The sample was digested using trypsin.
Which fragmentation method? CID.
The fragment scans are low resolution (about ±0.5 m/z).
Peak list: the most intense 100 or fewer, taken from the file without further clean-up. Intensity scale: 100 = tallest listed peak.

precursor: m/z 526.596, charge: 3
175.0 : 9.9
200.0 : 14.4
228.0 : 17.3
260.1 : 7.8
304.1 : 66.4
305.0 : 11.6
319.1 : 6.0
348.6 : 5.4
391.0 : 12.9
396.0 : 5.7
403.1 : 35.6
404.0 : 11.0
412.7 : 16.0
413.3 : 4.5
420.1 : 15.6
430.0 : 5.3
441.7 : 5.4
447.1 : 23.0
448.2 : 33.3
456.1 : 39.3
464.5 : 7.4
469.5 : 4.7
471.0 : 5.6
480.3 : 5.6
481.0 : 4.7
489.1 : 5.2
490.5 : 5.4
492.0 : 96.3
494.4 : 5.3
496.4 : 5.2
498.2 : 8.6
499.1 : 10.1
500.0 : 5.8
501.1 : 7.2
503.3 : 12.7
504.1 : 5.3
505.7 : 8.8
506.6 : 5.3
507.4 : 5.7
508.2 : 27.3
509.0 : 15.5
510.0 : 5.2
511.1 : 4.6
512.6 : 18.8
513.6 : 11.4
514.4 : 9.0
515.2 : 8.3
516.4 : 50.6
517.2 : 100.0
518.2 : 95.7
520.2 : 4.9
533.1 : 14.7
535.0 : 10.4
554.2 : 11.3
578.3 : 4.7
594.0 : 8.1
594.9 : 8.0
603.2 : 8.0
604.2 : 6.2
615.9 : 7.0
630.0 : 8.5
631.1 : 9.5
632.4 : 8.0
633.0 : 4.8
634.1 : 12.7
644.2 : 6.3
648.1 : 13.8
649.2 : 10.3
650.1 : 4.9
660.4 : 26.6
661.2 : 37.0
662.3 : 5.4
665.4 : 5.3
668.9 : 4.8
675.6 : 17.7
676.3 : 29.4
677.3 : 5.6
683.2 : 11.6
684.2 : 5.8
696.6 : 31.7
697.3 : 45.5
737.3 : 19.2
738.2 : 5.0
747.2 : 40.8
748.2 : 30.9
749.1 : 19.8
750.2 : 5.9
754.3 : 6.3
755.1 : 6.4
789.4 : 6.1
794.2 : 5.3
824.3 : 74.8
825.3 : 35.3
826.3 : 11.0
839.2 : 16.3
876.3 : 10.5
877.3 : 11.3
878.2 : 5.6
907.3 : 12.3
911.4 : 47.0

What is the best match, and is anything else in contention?
RELPAEQAEYCIR (almost certain)

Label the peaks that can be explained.
175.0,y1
200.0,b3^2+
391.0,y3
412.7,b7^2+
441.7,y7^2+
448.2,b8^2+
496.4,b4
554.2,y4
683.2,y5
684.2,y5 M+1
754.3,y6
824.3,b7
825.3,b7 M+1

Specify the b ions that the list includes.
b3, b4, b7 and b8.